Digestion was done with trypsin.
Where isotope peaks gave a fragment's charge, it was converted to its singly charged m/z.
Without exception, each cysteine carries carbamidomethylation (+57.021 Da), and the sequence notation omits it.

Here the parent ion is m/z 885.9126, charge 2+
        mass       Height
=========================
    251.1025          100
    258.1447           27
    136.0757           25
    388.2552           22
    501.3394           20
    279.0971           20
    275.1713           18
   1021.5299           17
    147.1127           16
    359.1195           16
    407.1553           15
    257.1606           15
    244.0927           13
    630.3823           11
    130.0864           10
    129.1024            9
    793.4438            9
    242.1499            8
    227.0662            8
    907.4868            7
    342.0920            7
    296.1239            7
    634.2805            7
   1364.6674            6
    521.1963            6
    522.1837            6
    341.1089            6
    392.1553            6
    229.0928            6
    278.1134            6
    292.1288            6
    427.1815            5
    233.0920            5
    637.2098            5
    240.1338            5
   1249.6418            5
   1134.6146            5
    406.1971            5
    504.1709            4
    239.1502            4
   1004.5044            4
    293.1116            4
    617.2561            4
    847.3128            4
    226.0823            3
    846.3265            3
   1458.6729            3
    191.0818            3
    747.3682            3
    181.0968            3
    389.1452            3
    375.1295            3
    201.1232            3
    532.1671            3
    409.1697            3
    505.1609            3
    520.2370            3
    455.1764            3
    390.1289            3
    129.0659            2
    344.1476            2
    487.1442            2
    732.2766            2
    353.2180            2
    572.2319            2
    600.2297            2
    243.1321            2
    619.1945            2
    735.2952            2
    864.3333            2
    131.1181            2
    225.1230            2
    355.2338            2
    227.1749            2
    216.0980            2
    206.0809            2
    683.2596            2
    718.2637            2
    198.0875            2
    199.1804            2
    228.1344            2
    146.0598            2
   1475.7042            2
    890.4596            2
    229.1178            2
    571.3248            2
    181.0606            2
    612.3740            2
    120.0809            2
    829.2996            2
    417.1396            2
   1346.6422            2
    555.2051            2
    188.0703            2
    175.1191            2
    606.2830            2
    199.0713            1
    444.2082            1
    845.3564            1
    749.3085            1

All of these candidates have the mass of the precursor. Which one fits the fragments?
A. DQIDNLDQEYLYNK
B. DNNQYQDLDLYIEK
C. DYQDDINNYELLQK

C
Matching b and y ions: 2 for A, 1 for B and 16 for C.

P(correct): 99%
Peaks accounted for: 251.1025 is a2, 258.1447 is y2-NH3, 136.0757 is immonium Y, 388.2552 is y3, 501.3394 is y4, 279.0971 is b2, 275.1713 is y2, 1021.5299 is y8, 147.1127 is y1, 359.1195 is QDD internal, 407.1553 is b3, 257.1606 is y2-H2O, 244.0927 is QD internal, 630.3823 is y5, 130.0864 is y1-NH3, 129.1024 is y1-H2O, 793.4438 is y6, 242.1499 is LQ internal, 907.4868 is y7, 1364.6674 is y11, 521.1963 is NNYE internal, 522.1837 is b4, 392.1553 is NNY internal, 229.0928 is NN internal, 278.1134 is NY internal, 292.1288 is YQ internal, 637.2098 is b5, 1249.6418 is y10, 1134.6146 is y9, 406.1971 is YEL internal, 504.1709 is b4-H2O, 1004.5044 is y8-NH3, 293.1116 is YE internal, 847.3128 is b7-NH3, 846.3265 is b7-H2O, 389.1452 is b3-H2O, 201.1232 is DI-CO internal, 505.1609 is b4-NH3, 520.2370 is NYEL internal, 390.1289 is b3-NH3, 344.1476 is DDI internal, 732.2766 is b6-H2O, 243.1321 is EL internal, 619.1945 is b5-H2O, 864.3333 is b7, 225.1230 is EL-H2O internal, 355.2338 is LLQ internal, 227.1749 is LL internal, 216.0980 is QD-CO internal, 199.1804 is LL-CO internal, 228.1344 is IN internal, 1475.7042 is y12-NH3, 890.4596 is y7-NH3, 229.1178 is DI internal, 612.3740 is y5-H2O